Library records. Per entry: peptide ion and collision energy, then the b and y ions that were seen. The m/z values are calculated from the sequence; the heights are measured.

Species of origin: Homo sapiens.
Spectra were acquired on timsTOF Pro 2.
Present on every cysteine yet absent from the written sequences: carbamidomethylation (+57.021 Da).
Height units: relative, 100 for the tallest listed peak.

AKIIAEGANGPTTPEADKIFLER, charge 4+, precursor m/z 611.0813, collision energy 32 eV
304.162	19	y2
313.223	17	b3
339.203	31	y5^2+
417.246	24	y3
426.307	41	b4
460.764	25	y7^2+
496.282	8	y8^2+
497.345	18	b5
560.803	37	y9^2+
564.314	39	y4
609.330	100	y10^2+
626.387	41	b6
659.854	44	y11^2+
677.398	36	y5
683.409	8	b7
710.378	37	y12^2+
754.446	45	b8
758.904	36	y13^2+
787.415	17	y14^2+
805.493	34	y6
818.912	37	b17^2+
868.489	8	b9
920.520	58	y7
991.557	32	y8
1121.589	36	y21^2+
1217.652	18	y10
1318.700	41	y11
1321.711	16	b14
1516.801	20	y13

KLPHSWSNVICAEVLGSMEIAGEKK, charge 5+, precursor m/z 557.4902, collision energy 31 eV
525.280	38	b9^2+
581.810	93	y11^2+
695.866	89	y13^2+
811.400	79	y15^2+
811.411	70	b14^2+
1162.614	55	y11
1162.637	100	b10
1390.725	39	y13

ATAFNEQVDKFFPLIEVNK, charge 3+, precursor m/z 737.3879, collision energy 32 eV
244.129	64	b3
261.156	21	y2
360.224	10	y3
391.198	54	b4
406.747	65	y7^2+
480.282	45	y8^2+
489.267	58	y4
505.241	66	b5
552.770	55	b10^2+
602.351	43	y5
626.304	31	b11^2+
634.283	22	b6
715.435	71	y6
762.342	21	b7
812.488	55	y7
853.462	21	y14^2+
910.483	20	y15^2+
959.556	20	y8
975.504	43	b17^2+
976.437	23	b9
984.017	34	y16^2+
1019.536	100	y17^2+
1070.060	25	y18^2+
1104.532	34	b10
1106.625	11	y9
1251.600	25	b11
1398.669	9	b12

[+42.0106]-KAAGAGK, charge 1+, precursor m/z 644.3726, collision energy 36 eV
204.134	53	y2
242.150	43	b2
313.187	100	b3
332.193	32	y4
370.208	24	b4
403.230	93	y5
441.246	28	b5
474.267	46	y6
498.267	19	b6

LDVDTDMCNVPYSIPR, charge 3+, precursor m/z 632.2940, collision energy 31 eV
272.172	67	y2
385.256	34	y3
443.214	83	b4
472.288	37	y4
544.261	41	b5
553.277	12	y9^2+
635.351	37	y5
659.288	98	b6
732.404	100	y6
945.515	24	y8
950.359	12	b8
1064.402	37	b9

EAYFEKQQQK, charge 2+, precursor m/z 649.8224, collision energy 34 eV
201.087	9	b2
275.171	20	y2
511.219	31	b4
640.261	39	b5
659.383	100	y5
788.426	50	y6

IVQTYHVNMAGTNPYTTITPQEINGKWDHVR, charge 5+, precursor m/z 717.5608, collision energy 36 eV
274.187	13	y2
341.218	57	b3
411.246	100	y3
420.727	29	y6^2+
421.232	42	b7^2+
442.266	15	b4
449.238	35	y7^2+
478.253	35	b8^2+
526.273	36	y4
543.774	11	b9^2+
562.802	28	y9^2+
579.292	43	b10^2+
605.329	28	b5
607.803	7	b11^2+
627.323	38	y10^2+
658.327	13	b12^2+
691.352	23	y11^2+
712.353	53	y5
715.348	17	b13^2+
739.879	39	y12^2+
742.388	48	b6
763.875	22	b14^2+
790.402	62	y13^2+
840.448	24	y6
841.457	24	b7
897.468	12	y15^2+
897.469	16	y7
946.454	21	b17^2+
947.992	33	y16^2+
955.500	42	b8
1011.512	44	y8
1078.050	16	y18^2+
1086.540	16	b9
1124.596	48	y9
1157.577	6	b10
1214.599	24	b11
1253.639	20	y10
1315.646	16	b12
1381.697	6	y11
1429.689	24	b13
1478.750	6	y12
1579.798	35	y13

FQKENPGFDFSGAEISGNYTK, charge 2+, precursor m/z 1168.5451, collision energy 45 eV
276.134	45	b2
582.288	45	y5
647.315	60	b5
669.320	68	y6
782.404	100	y7
801.389	12	b7
1063.484	75	b9
1273.606	12	y12
1689.776	26	y16

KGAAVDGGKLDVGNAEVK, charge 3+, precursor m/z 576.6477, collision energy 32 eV
246.181	100	y2
446.261	81	y4
542.293	20	b6
584.820	20	b13^2+
593.825	51	y12^2+
599.315	31	b7
617.325	26	y6
656.336	50	b8
716.394	11	y7
736.391	11	y15^2+
831.421	39	y8
1012.542	24	b11
1072.600	11	y10
1301.670	10	y13
1400.738	10	y14